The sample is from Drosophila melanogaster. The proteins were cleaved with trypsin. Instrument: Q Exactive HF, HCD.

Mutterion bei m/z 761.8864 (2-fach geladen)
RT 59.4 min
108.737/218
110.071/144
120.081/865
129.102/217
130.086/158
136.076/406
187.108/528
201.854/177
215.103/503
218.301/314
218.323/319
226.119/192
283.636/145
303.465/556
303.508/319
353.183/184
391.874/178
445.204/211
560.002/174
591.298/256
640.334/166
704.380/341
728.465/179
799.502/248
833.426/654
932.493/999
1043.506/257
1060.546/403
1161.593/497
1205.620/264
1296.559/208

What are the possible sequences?
  DVFTQVEIDTLDK [99%]

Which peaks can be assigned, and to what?
  591.30 y5
  704.38 y6
  833.43 y7
  932.49 y8
  1060.55 y9
  1161.59 y10
  215.10 b2
  129.10 y1-H2O
  130.09 y1-NH3
  445.20 b4-H2O
  187.11 a2
  120.08 immonium F

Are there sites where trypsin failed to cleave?
Zero.